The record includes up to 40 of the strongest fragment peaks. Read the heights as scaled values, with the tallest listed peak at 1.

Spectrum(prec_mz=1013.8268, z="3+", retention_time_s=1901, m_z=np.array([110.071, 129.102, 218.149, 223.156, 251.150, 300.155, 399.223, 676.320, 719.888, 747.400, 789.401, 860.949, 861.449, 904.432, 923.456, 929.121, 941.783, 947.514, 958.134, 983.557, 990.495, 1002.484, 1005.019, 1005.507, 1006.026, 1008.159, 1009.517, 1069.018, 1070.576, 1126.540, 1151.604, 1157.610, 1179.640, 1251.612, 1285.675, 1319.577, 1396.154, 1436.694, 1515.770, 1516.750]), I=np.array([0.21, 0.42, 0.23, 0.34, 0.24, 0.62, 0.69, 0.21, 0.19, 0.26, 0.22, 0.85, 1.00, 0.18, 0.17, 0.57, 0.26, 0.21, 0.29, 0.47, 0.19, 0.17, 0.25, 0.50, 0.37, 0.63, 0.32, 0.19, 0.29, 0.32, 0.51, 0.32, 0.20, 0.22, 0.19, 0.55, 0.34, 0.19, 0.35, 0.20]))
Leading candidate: APSPWHIDWNDPADASKGFTVTANKDAK
Certainty: 0.90
Formula: C136H199N37O43
Calculated mass: 3038.4522 Da
Precursor mass error: +2.1 ppm
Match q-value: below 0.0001
From protein: Peptidase M16 domain protein (Amuc_0576, B2UPD6)
Observed mass: 3038.459 Da
Residues whose order the peaks leave open: A1-H6, W9-D11, P12-K17, G18-F19, T20-V21, T22-D26, A27-K28
Marked peaks:
110.071,imm. H
129.102,y1-18
218.149,y2
676.320,b6
747.400,y7
789.401,b7
860.949,y17^2
861.449,y17^2+i
904.432,b8
947.514,y9
1151.604,y11
1319.577,b11

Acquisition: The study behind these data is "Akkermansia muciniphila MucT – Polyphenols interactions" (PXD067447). organism=Akkermansia muciniphila ATCC BAA-835. Digestion was done with trypsin. MS instrument: Orbitrap Exploris 480 | fragmentation: HCD.